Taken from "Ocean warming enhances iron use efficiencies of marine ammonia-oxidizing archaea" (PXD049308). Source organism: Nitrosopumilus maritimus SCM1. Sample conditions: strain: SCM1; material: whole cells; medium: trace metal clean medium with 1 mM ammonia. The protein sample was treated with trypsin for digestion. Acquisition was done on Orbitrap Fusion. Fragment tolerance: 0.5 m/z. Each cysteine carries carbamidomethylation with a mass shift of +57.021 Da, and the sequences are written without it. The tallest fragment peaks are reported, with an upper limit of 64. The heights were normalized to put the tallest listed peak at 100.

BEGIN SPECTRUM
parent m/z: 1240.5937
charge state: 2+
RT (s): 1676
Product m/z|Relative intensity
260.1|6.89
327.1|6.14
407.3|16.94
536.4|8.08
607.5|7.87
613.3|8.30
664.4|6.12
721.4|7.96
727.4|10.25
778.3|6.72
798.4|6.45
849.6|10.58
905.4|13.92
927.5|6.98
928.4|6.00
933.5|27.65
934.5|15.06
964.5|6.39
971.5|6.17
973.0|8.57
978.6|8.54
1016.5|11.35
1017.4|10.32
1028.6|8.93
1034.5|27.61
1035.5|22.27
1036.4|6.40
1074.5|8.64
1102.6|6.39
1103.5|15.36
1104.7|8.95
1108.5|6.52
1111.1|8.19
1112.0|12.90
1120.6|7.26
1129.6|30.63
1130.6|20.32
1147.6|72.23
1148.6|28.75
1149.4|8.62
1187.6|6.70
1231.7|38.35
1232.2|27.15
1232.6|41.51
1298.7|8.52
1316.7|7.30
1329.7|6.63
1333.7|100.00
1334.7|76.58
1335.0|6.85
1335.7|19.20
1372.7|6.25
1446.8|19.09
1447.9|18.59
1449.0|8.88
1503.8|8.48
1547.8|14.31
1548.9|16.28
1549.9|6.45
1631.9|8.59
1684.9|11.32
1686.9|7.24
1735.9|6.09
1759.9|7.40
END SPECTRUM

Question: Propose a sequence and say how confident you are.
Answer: SGLSYCGAHTIPQMQQNAEFIK
Probability: 0.99
Alternative assignments: none

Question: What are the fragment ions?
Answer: 1333.7 (y11); 1334.7 (y11+i); 1147.6 (b11); 1231.7 (prec-18(2+)); 1129.6 (b11-18); 1148.6 (b11+i); 933.5 (b9); 1034.5 (b10); 1035.5 (b10+i); 1130.6 (b11-18+i); 1446.8 (y12); 1447.9 (y12+i); 407.3 (y3); 1548.9 (y13+i); 934.5 (b9+i); 1547.8 (y13); 905.4 (a9); 1112.0 (y19(2+)); 1016.5 (b10-18); 1684.9 (y14); 849.6 (y7); 1631.9 (b15); 973.0 (b18(2+)); 1503.8 (b14); 1111.1 (b20(2+)); 536.4 (y4); 721.4 (y6); 607.5 (y5); 1759.9 (b16); 1316.7 (y11-17); 260.1 (y2); 778.3 (b8-18); 1108.5 (y9); 1372.7 (b13); 327.1 (b4-18)

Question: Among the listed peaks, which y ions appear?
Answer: y2, y3, y4, y5, y6, y7, y9, y11, y12, y13, y14 and y19.

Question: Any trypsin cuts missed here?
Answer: Zero.

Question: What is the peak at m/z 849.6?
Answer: The annotation at m/z 849.6 is y7, which stands for the last 7 residues (QNAEFIK), charge 1+.

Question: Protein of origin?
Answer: Inosine-5'-monophosphate dehydrogenase (guaB, A9A5Y7), residues 438 to 459.